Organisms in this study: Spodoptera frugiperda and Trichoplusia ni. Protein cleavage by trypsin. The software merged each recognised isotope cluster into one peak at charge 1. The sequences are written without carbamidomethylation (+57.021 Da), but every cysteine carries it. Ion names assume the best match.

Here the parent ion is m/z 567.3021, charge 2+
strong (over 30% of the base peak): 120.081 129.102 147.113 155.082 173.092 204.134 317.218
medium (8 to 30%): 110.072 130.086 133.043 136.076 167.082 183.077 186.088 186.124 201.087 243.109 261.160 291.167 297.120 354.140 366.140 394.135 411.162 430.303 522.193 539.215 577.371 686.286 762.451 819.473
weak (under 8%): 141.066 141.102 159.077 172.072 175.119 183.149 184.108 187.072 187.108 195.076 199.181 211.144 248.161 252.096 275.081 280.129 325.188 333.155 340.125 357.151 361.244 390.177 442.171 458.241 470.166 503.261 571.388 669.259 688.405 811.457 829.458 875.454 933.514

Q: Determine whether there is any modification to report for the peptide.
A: None.

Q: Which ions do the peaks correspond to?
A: 147.113 y1 +K, 204.134 y2 +G, 317.218 y3 +L, 430.303 y4 +L, 577.371 y5 +F, 762.451 y7 +GQ, 819.473 y8 +G, 933.514 y9 +N, 201.087 b2 +EA, 129.102 y1-H2O, 130.086 y1-NH3, 186.124 y2-H2O, 187.108 y2-NH3, 688.405 y6-NH3, 183.077 b2-H2O, 297.120 b3-H2O, 354.140 b4-H2O, 411.162 b5-H2O, 539.215 b6-H2O, 686.286 b7-H2O, 173.092 a2, 172.072 internal NG, 186.088 internal AN, 243.109 internal ANG, 261.160 internal FL, 333.155 internal GQF, 357.151 internal NGGQ, 390.177 internal GGQF, 120.081 immonium F

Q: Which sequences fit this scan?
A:
* EANGGQFLLGK: 99%